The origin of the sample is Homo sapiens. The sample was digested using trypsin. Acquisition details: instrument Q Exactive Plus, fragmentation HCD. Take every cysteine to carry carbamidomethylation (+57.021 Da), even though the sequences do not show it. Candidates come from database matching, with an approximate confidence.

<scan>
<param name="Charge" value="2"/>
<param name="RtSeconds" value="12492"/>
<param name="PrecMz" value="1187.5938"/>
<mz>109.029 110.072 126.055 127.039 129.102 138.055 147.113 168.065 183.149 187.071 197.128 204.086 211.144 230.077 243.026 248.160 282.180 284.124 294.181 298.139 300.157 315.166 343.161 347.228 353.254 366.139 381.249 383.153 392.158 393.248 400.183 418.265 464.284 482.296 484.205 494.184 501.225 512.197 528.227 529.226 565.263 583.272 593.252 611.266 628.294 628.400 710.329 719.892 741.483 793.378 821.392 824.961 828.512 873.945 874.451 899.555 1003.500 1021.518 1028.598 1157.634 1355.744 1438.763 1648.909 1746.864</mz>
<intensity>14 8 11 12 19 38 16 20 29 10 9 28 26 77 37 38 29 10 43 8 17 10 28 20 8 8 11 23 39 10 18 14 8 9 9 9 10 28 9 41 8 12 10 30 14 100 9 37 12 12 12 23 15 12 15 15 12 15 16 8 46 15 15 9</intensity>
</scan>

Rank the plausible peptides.
DNLGEVPLT[+79.9663]PTEEASLPLAVTK (secure)

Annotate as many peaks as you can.
147.113 = y1, 248.160 = y2, 347.228 = y3, 418.265 = y4, 628.400 = y6, 741.483 = y7, 828.512 = y8, 899.555 = y9, 1028.598 = y10, 1157.634 = y11, 1355.744 = y13, 1746.864 = y16, 873.945 = y16++, 230.077 = b2, 343.161 = b3, 400.183 = b4, 529.226 = b5, 628.294 = b6, 129.102 = y1-H2O, 1438.763 = y14-H3PO4, 719.892 = y14-H3PO4++, 1648.909 = y16-H3PO4, 824.961 = y16-H3PO4++, 383.153 = b4-NH3, 512.197 = b5-NH3, 611.266 = b6-NH3, 821.392 = b8-NH3, 315.166 = a3, 183.149 = internal-PL-CO, 187.071 = internal-GE, 197.128 = internal-VP, 211.144 = internal-PL, 282.180 = internal-PLA, 300.157 = internal-LGE, 381.249 = internal-PLAV, 392.158 = internal-PLT[+79.9663], 482.296 = internal-PLAVT, 528.227 = internal-PTEEA, 874.451 = y16++ iso1

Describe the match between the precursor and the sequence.
The m/z calculates to 1187.5931, so the error is +0.6 ppm.